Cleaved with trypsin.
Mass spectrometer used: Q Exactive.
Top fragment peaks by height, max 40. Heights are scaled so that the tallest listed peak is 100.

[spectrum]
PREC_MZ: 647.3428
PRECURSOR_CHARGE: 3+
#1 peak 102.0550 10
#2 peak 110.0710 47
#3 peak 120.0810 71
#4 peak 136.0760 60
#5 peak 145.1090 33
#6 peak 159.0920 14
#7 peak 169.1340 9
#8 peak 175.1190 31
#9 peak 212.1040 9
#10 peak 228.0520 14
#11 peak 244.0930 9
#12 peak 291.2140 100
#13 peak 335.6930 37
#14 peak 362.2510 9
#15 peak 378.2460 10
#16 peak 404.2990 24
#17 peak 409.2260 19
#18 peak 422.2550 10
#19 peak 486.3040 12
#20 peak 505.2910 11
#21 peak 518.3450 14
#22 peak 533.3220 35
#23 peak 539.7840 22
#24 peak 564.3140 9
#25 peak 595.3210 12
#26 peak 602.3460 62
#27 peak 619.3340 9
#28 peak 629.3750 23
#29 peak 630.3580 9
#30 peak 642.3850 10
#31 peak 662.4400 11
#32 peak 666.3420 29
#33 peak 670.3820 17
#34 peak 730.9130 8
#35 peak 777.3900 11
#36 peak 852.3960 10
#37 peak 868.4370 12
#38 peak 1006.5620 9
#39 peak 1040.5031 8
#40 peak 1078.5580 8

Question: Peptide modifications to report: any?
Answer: Yes, the peptide carries an iTRAQ 4-plex tag on the N-terminus, oxidation on M12 and an iTRAQ 4-plex tag on K14.

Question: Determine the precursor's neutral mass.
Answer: The expression (m/z − 1.00728) × 3 evaluates to 1939.007 Da.

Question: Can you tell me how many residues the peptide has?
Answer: It has 14 residues.

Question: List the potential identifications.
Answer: [iTRAQ4plex]-FAGLHFFNPVPM[Oxidation]MK[iTRAQ4plex] - 95%

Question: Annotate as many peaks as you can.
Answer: 110.0710 imm. H | 120.0810 imm. F | 145.1090 intact tag | 212.1040 int(NP) | 291.2140 y1 | 335.6930 b5++ | 409.2260 b6++ | 422.2550 y2 | 505.2910 y3-CH4SO | 533.3220 b4 | 539.7840 b8++ | 602.3460 y4-CH4SO | 642.3850 a5 | 666.3420 y4 | 670.3820 b5 | 1078.5580 b8

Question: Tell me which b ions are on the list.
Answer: b4, b5, b6 and b8.

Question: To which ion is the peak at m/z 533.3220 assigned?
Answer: That's b4 at m/z 533.3220, in other words the first 4 residues (FAGL), charge 1+.

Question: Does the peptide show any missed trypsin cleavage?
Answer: None were missed.

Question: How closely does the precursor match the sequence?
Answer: The calculated m/z comes out at 647.3437, for an error of -1.4 ppm.